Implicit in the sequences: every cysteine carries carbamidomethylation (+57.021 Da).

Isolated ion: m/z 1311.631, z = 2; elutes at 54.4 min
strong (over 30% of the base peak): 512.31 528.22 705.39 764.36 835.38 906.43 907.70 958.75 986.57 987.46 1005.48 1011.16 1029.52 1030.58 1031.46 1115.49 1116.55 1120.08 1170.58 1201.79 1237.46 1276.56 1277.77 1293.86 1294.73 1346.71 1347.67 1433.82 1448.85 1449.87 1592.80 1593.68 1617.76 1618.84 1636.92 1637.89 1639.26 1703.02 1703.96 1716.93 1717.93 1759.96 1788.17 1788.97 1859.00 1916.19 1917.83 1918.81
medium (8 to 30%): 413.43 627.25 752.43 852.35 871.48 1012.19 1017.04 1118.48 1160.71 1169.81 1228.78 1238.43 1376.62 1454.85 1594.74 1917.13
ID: FHQDKNTDNFVSALVAAHDKYAM, 99%
Modifications: none; Elemental formula: C116H172N32O36S; Calculated mass: 2621.2333 Da; Explained intensity: 41%; Cleavages seen: 16 of 22; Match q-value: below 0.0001; Protein: Probable sugar-binding periplasmic protein (H641_05700, U1EXT0); Location: 413-435
Peak labels: {"b3": 413.43, "y4": 512.31, "b4": 528.22, "y5": 627.25, "b6-H2O": 752.43, "y6": 764.36, "y7": 835.38, "b7": 871.48, "y8": 906.43, "b8": 986.57, "b8+i": 987.46, "y9": 1005.48, "y10": 1118.48, "b20(2+)": 1120.08, "y21-H2O(2+)": 1160.71, "y21(2+)": 1169.81, "b21(2+)": 1201.79, "y12": 1276.56, "b11": 1346.71, "b12": 1433.82, "b14": 1617.76, "y15": 1636.92, "y15+i": 1637.89, "b15": 1716.93, "b17": 1859.00}

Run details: Sample source (organism): Cutibacterium granulosum DSM 20700. The digestion used trypsin. Instrument: Orbitrap Fusion Lumos; fragmentation: CID. Fragment m/z values are accurate only to about 0.5.